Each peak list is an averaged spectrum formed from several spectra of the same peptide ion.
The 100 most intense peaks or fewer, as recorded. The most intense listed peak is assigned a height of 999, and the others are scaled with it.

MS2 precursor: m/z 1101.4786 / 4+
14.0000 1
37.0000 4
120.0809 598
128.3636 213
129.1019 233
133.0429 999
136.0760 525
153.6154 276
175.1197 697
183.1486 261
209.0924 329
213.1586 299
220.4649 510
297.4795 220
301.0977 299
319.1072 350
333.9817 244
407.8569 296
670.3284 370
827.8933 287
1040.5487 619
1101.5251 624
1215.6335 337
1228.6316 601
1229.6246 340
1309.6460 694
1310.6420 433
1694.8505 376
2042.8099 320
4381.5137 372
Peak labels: imm(F) = 120.0809, imm(C(cam)) = 133.0429, y1 = 175.1197, b3-H2O = 301.0977, b3 = 319.1072, y6 = 670.3284, y10 = 1040.5487, y13 = 1309.6460, y13 M+1 = 1310.6420, y17 = 1694.8505
Suggested sequence: SAC(cam)PTC(cam)GSC(cam)SGMFTANSMNC(cam)LTEALGLSQPGN(deam)GSLLATHADR
Match confidence: low, 60%
Not ruled out: none

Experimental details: Material from Escherichia coli was analysed. Spectra were acquired by HCD fragmentation.